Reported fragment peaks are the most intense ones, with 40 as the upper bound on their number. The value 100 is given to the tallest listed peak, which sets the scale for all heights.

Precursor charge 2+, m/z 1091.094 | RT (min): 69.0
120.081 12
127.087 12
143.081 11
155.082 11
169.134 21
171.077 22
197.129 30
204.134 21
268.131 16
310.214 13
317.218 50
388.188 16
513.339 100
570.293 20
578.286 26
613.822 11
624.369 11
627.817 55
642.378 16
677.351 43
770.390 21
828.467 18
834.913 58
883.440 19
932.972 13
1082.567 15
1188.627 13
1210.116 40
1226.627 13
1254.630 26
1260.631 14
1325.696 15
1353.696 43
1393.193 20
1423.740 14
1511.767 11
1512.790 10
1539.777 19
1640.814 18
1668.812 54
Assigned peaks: 204.13 is y2 +GK | 317.22 is y3 +L | 513.34 is y5 +PV | 642.38 is y6 +E | 828.47 is y7 +W | 578.29 is b10²⁺ | 1254.63 is b11 +V | 627.82 is b11²⁺ | 1353.70 is b12 +V | 677.35 is b12²⁺ | 1539.78 is b13 +W | 770.39 is b13²⁺ | 1668.81 is b14 +E | 834.91 is b14²⁺ | 883.44 is b15²⁺ +P | 932.97 is b16²⁺ +V | 624.37 is y6-H2O | 1226.63 is a11 | 1325.70 is a12 | 1640.81 is a14 | 1082.57 is parent-NH3²⁺ | 169.13 is int(PV-CO) | 197.13 is int(PV) | 310.21 is int(PVL)
Peptide: LRDVTHSTMNVVWEPVLGK (confidence 0.90)
Mods: none
Chemical formula: C97H157N27O28S
Calculated monoisotopic mass: 2180.1412 Da
Matched intensity: 74%
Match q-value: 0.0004
Protein: Collagen alpha-1(XII) chain (Col12a1, Q60847)
Protein's organism: Mus musculus
Residues whose order the peaks leave open: L1-N10, G18-K19

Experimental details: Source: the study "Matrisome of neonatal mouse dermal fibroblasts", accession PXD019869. In terms of species, the sample is from Mus musculus. Conditions of this sample: material: extracellular matrix deposited by neonatal dermal fibroblasts; genotype: Spag17 heterozygous; extract: decellularized matrix, urea solubilized, deglycosylated, Lys-C/trypsin digest. Cleavage enzyme: trypsin. Spectra were acquired on LTQ Orbitrap Velos.